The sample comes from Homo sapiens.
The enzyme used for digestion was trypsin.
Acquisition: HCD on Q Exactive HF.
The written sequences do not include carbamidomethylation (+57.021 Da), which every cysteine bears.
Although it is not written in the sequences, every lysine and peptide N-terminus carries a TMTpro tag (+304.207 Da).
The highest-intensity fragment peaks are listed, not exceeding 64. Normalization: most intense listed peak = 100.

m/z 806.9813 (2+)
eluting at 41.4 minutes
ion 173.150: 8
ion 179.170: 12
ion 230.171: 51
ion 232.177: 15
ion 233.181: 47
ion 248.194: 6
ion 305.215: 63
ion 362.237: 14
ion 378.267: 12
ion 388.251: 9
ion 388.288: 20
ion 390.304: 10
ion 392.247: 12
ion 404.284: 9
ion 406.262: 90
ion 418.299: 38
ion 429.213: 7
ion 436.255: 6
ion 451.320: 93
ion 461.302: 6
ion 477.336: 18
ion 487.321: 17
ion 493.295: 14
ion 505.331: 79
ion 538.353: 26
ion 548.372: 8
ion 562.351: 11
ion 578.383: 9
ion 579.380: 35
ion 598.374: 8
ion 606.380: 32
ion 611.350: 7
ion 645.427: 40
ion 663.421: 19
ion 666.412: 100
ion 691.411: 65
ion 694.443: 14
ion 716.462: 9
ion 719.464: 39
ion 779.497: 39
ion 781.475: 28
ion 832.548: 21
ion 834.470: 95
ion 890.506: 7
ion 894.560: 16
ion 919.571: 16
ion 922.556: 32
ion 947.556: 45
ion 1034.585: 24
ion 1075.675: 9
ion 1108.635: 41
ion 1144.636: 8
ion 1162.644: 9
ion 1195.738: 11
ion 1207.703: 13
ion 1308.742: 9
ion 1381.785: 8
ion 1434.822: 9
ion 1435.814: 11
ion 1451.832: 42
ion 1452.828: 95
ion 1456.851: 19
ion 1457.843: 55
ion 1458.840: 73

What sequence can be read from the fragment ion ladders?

For the precursor at m/z 806.9813 in charge state 2+, the neutral mass is 1611.948 Da.

y-ion ladder, read starting at the C-terminus, from H2O plus a proton (19.018):
y1 451.320: +432.302 = K(+304.21)
y2 579.380: +128.060 = Q
y3 666.412: +87.032 = S
y4 779.497: +113.085 = L/I
y5 922.556: +143.059 = E(+14.02)
y6 1108.635: +186.079 = W
y7 1207.703: +99.068 = V
MH+ minus the last y ion: 405.25 = T with the terminal +304.21

b-ion series, N-terminus onward, starting at 1.007 (a proton):
b1 406.262: +405.255 = T with the terminal +304.21
b2 505.331: +99.069 = V
b3 691.411: +186.080 = W
b4 834.470: +143.059 = E(+14.02)
b5 947.556: +113.086 = L/I
b6 1034.585: +87.029 = S
b7 1162.644: +128.059 = Q
Delta (MH+ - H2O - last b): 432.30 = K(+304.21)

TVWE[Methyl]ISQK matches; calculated mass 1611.948 Da. These steps cannot tell L from I.

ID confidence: 90%
Ions assigned:
ion	m/z
tag ion	305.22
a1	378.27
b1	406.26
int(VWE[Methyl])	429.21
y1	451.32
a2	477.34
b2-H2O	487.32
b2	505.33
y2-NH3	562.35
y2	579.38
a3	663.42
y3	666.41
b3	691.41
y4	779.50
b4	834.47
y5	922.56
b5	947.56
b6	1034.59
y6	1108.64
b7-H2O	1144.64
b7	1162.64
y7	1207.70